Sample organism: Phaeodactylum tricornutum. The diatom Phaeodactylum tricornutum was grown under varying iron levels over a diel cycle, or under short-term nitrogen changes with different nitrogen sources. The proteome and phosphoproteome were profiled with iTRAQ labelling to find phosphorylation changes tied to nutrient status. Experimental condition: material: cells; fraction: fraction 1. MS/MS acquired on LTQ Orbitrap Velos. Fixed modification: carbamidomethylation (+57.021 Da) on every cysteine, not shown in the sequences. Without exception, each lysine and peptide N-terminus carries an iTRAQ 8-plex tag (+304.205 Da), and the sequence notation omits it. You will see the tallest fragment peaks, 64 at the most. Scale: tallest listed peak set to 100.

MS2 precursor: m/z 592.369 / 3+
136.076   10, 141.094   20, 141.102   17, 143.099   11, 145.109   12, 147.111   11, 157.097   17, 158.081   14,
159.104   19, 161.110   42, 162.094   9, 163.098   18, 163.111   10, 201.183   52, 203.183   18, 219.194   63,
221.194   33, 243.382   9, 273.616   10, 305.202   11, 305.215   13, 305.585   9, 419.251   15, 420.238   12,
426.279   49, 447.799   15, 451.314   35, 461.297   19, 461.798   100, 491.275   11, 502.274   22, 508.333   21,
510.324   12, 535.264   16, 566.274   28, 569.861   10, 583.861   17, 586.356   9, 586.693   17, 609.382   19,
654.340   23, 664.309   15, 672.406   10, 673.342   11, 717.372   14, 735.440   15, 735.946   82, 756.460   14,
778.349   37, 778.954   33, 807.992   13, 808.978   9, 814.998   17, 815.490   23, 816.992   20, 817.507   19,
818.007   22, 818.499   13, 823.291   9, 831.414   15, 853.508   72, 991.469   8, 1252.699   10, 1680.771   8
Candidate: NKAPFTGK
Match confidence: firm, 99%
Competing matches: n/a
Mods: only the fixed ones
Calculated monoisotopic mass: 1774.0869 Da
Intensity explained: 30%
Backbone bonds with an ion: 7 of 7
Observed mass: 1774.085 Da
Fragment assignments:
b3++: 461.798
y5: 853.508
b2++: 426.279
y1: 451.314
y2: 508.333
y3: 609.382
precursor-NH3+++: 586.693
b5++: 583.861
b1: 419.251
y4: 756.460
cleaved tag: 305.215
b4++: 510.324
y3++: 305.202
precursor-H2O+++: 586.356